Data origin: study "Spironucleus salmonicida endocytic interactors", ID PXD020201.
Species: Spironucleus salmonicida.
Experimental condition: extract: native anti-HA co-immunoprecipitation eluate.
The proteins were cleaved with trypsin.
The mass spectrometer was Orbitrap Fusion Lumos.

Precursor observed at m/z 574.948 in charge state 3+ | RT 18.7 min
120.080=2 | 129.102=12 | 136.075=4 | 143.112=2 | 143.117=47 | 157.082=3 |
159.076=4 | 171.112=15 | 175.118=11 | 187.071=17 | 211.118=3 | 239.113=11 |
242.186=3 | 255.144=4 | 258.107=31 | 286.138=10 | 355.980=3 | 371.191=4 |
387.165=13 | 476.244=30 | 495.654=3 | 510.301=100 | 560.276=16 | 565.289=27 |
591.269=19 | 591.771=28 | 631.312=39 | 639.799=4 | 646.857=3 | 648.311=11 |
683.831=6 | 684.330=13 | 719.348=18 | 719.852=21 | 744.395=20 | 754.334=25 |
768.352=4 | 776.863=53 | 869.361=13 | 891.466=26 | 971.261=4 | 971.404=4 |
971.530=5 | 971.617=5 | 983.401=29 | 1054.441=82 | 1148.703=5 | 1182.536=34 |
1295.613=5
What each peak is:
- y1 +R, 175.118
- y4 +TAE, 476.244
- y5 +D, 591.269
- y6 +Y, 754.334
- y7 +D, 869.361
- y8 +N, 983.401
- y9 +A, 1054.441
- y10 +K, 1182.536
- y10(2+), 591.771
- y11 +L, 1295.613
- y11(2+), 648.311
- y12(2+) +A, 683.831
- y13(2+) +A, 719.348
- y14(2+) +D, 776.863
- b2 +AV, 171.112
- b3 +D, 286.138
- y11-NH3(2+), 639.799
- y14-NH3(2+), 768.352
- a2, 143.117
- int. DA-CO, 159.076
- int. DA, 187.071
- int. LK, 242.186
- int. DAA, 258.107
- int. DAAL, 371.191
- immonium Y, 136.075
- y13(2+) 13C, 719.852
Interpretation: AVDAALKANDYDTAER [99%]
Chemical formula: C72H115N21O28
Calculated monoisotopic mass: 1721.8220 Da
Explained intensity: 62%
Bond coverage: 12 of 15
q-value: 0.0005
Protein: Intraflagellar transport protein 172 (SS50377_13884, V6LNU0)
Neutral mass: 1721.822 Da
Order taken from the database: A1-V2, T13-E15